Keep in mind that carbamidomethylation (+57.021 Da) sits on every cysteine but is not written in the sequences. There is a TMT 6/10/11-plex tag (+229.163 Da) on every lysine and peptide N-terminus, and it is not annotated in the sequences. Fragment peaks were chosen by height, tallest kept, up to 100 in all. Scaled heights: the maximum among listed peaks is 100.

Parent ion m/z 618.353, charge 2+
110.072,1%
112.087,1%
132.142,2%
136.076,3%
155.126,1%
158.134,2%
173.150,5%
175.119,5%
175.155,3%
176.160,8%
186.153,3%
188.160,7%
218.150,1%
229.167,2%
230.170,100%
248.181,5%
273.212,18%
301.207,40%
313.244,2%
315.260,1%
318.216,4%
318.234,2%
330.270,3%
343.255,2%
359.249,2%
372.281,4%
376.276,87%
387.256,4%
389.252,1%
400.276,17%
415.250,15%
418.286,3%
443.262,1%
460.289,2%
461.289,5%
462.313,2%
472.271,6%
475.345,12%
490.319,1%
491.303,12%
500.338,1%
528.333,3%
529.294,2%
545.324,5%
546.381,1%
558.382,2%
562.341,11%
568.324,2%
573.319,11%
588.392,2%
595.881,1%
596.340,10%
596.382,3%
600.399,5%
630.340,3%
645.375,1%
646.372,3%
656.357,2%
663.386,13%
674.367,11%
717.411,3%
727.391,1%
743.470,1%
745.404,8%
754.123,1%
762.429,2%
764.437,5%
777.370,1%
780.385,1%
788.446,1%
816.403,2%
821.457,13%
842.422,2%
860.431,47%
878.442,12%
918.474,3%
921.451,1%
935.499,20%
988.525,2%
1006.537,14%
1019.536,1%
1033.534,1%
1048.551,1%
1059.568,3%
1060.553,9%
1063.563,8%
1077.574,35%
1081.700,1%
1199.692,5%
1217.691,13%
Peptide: ANGTTADK 99%
Calculated mass: 1234.6923 Da | Bonds covered: 7 of 7 | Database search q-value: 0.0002 | Measured neutral mass: 1234.691 Da | Residues whose order the peaks leave open: none
Ions assigned: y1 (376.276) | y2 (491.303) | y3 (562.341) | y4 (663.386) | y5 (764.437) | y6 (821.457) | y7 (935.499) | b1 (301.207) | b2 (415.250) | b3 (472.271) | b4 (573.319) | b5 (674.367) | b6 (745.404) | b7 (860.431) | y1-NH3 (359.249) | y4-H2O (645.375) | y7-NH3 (918.474) | b5-H2O (656.357) | b6-H2O (727.391) | b7-H2O (842.422) | a1 (273.212) | a2 (387.256) | a4 (545.324) | a5 (646.372) | a6 (717.411) | tag ion (230.170)

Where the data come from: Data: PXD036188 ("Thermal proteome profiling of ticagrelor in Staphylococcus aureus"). Sample source (organism): Staphylococcus aureus. The sample: tmt mix: ticagrelor doses and temperatures (2D thermal proteome profiling). Protein cleavage by trypsin. Spectra were acquired on Q Exactive.